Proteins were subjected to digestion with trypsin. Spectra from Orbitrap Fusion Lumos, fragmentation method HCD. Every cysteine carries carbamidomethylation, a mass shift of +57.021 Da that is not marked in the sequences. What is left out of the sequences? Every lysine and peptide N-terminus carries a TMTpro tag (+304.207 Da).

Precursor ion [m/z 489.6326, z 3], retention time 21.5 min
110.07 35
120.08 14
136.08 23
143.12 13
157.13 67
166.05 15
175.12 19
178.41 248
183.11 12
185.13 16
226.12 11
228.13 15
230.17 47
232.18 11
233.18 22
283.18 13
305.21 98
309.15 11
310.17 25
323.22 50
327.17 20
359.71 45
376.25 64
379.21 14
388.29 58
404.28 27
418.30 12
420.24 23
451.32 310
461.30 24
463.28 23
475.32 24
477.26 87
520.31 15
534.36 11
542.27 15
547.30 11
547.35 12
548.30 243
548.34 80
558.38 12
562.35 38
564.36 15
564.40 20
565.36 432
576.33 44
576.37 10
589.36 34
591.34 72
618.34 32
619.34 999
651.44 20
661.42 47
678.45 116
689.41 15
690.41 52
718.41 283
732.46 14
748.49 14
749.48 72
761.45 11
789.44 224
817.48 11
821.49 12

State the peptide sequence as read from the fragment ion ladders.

Precursor neutral mass is 1465.876 Da (m/z 489.6326, charge state 3+).

The y series is read from the C-terminus and starts from water plus a proton (19.018):
y1 451.32: +432.30 = K(+304.21)
y2 565.36: +114.04 = N
y3 678.45: +113.09 = L/I
y4 749.48: +71.03 = A
Remainder from the last y ion to MH+: 717.40 = a gap (residues unknown)

From a start of one proton (1.007), the b ions read from the N-terminal end:
b2 477.26: +476.25 = a gap that fits D + G, after taking off the terminal +304.21 (order open)
b3 548.30: +71.04 = A
b4 619.34: +71.04 = A
b5 718.41: +99.07 = V
b6 789.44: +71.03 = A
The gap from the last b ion to the whole peptide (MH+, less water) is 659.43, which corresponds to a gap (residues unknown)

From these steps alone: (476.25 Da)AAVALNK. Mass does not tell L from I, so L stands for either.

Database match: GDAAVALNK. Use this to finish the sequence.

(tmtpro)-GD accounts for the 476.25 gap (calc. 476.256).
Whole peptide: calculated 1465.875 Da, measured 1465.876.

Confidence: very high, 99%
Peak annotations:
mz,ion
451.32,y1
565.36,y2
283.18,y2²⁺
678.45,y3
749.48,y4
477.26,b2
548.30,b3
619.34,b4
718.41,b5
789.44,b6
547.35,y2-H2O
548.34,y2-NH3
661.42,y3-NH3
732.46,y4-NH3
520.31,a3
591.34,a4
690.41,a5
761.45,a6
157.13,int(AL-CO)
185.13,int(AL)
228.13,int(LN)
305.21,tag ion